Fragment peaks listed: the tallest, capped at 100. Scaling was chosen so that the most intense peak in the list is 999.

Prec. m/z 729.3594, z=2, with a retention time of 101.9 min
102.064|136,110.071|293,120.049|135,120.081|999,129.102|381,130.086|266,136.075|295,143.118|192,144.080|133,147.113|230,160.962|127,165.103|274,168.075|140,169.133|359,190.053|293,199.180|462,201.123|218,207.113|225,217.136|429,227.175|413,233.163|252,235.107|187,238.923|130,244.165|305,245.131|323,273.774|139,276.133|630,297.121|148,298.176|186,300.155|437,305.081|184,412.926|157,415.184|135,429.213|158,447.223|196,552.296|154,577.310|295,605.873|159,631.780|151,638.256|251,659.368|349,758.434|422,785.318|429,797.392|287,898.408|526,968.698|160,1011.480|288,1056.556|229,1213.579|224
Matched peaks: 638.26 = y5; 785.32 = y6 +F; 898.41 = y7 +L; 1011.48 = y8 +I; 1213.58 = y10 +TT; 245.13 = b2 +LM; 447.22 = b4 +TT; 429.21 = b4-H2O; 217.14 = a2; 120.08 = imm. F
Interpretation: LMTTILFSSEC(cam)R
Estimated probability: 0.90
Modified residues: carbamidomethylation on C11 | Elemental formula: C62H104N16O20S2 | Monoisotopic mass: 1456.7054 Da | Matched intensity: 28% | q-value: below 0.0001 | From protein: Secretoglobin family 2B member 2 (Scgb2b2, Q6UGQ3) | Location: 80-91 | Residues the ladder does not order: L1-M2, S8-R12

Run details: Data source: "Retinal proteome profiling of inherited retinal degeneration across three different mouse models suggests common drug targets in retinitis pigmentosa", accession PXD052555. organism=Mus musculus. Sample details: material: retina; genotype: Pde6b rd10 homozygous; health: retinitis pigmentosa model; time: postnatal day 38; setting: dark rearing to postnatal day 28, then cyclic light rearing for 9 days; sex: male. Proteins were cut into peptides with trypsin. The instrument was Q Exactive, and the fragmentation method was HCD.